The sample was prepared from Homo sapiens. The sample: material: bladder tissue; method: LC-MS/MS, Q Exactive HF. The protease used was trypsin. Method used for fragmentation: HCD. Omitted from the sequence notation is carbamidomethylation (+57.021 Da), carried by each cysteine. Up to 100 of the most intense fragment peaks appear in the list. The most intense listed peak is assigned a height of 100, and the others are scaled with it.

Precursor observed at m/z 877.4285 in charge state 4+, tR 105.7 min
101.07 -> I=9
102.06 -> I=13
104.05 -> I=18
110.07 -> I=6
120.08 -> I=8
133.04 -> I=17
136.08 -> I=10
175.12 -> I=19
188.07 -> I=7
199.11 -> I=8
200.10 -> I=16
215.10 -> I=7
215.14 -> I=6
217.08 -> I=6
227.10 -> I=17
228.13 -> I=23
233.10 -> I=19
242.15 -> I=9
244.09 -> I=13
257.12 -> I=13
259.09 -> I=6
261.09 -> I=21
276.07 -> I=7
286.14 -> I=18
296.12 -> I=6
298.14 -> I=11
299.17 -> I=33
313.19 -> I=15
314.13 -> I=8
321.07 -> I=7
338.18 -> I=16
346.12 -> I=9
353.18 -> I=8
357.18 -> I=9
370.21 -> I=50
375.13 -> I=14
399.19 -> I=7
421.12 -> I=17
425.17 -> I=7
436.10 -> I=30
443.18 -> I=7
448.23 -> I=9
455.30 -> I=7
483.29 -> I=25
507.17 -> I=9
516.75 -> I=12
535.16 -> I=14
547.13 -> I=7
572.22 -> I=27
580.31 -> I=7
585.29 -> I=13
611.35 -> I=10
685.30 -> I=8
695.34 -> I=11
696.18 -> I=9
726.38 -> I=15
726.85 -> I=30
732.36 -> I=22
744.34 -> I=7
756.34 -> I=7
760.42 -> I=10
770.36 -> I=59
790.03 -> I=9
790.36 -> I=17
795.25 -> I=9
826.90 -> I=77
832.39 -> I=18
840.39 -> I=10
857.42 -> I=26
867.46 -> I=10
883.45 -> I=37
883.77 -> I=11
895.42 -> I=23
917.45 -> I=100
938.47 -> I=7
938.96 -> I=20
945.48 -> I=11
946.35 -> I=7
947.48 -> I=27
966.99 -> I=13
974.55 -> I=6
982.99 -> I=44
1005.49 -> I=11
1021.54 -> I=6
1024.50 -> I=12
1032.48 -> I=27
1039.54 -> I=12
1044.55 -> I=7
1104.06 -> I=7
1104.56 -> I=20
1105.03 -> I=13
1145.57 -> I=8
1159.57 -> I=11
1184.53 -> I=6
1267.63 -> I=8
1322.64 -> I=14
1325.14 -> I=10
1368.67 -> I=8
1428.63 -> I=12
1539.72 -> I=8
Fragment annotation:
y1 175.12
y3 448.23
y4 585.29
y5 732.36
y6 895.42
y7 1032.48
y7^2+ 516.75
y8 1145.57
y11^2+ 726.85
y12 1539.72
y12^2+ 770.36
y13^2+ 826.90
y14^2+ 883.45
y15^2+ 947.48
y16^2+ 982.99
y17^2+ 1039.54
y18^2+ 1104.06
y22^2+ 1325.14
y22^3+ 883.77
b2 228.13
b3 299.17
b4 370.21
b5 483.29
b6 611.35
b7 726.38
b8 857.42
b13 1428.63
y15-H2O^2+ 938.47
y15-NH3^2+ 938.96
y19-H2O^2+ 1159.57
b4-NH3 353.18
b8-NH3 840.39
a5 455.30
internal PE-CO 199.11
internal AQ 200.10
internal ES 217.08
internal PE 227.10
internal IQ 242.15
internal QD 244.09
internal NAA 257.12
internal EE 259.09
internal PES-H2O 296.12
internal AIQ 313.19
internal PES 314.13
internal ESE 346.12
internal IQD 357.18
internal QDM 375.13
internal PESE 443.18
internal PESEE 572.22
internal PESEEI 685.30
imm. Q 101.07
imm. E 102.06
imm. M 104.05
imm. H 110.07
imm. F 120.08
imm. C(cam) 133.04
imm. Y 136.08
y18^2+ 13C 1104.56
Proposed sequence: INAAIQDMPESEEIAQLLSGSYIHYFHCLR as its M+1 isotope
Posterior probability: 90%
Modifications: only the fixed ones; Share of listed intensity explained: 65%; Bond coverage: 22 of 29; Neutral mass: 3505.685 Da (M+1 peak)
Probably mixed in: MECCDVPAETLYDVLHDIEYR/3 at m/z 876.72, with b2 261.09, y2 338.18, b3 421.12, y4 580.31, y5 695.34, b5 696.18, b6 795.25, y6 832.39, y7 945.48, y8 1044.55, y10 1322.64